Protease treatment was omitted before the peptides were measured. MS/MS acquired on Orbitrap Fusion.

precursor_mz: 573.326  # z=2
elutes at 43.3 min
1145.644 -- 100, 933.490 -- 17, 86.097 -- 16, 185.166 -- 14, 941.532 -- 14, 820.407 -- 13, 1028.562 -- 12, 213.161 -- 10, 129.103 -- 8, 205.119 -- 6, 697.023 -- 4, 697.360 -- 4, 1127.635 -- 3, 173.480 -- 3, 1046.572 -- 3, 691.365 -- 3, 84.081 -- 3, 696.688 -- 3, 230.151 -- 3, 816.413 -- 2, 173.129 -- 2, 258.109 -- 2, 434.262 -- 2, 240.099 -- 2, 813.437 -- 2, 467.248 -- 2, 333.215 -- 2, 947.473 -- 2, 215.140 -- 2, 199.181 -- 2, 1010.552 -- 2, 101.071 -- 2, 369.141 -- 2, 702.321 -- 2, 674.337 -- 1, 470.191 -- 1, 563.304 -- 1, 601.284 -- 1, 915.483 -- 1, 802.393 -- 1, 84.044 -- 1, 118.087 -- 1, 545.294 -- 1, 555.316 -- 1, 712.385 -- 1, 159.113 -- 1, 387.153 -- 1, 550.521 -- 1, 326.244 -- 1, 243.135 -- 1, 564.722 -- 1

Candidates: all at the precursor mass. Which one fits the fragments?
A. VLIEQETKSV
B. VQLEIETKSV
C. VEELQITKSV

A
Ion matches (b and y): 16 for A, 10 for B and 9 for C.

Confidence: secure
Peak annotations: {"imm. E-H2O": 84.044, "imm. K-NH3": 84.081, "imm. L/I": 86.097, "imm. Q": 101.071, "y1": 118.087, "a2": 185.166, "y2": 205.119, "b2": 213.161, "internal-IE-CO": 215.140, "internal-TK": 230.151, "internal-EQ-H2O": 240.099, "internal-IE": 243.135, "internal-EQ": 258.109, "b3": 326.244, "y3": 333.215, "internal-EQE-H2O": 369.141, "internal-EQE": 387.153, "y4": 434.262, "y8 2+": 467.248, "y5-H2O": 545.294, "y5": 563.304, "y6-NH3": 674.337, "y6": 691.365, "b6": 712.385, "y7-H2O": 802.393, "b7": 813.437, "y7": 820.407, "y8-H2O": 915.483, "y8": 933.490, "b8": 941.532, "b9-H2O": 1010.552, "b9": 1028.562, "y9": 1046.572, "parent": 1145.644}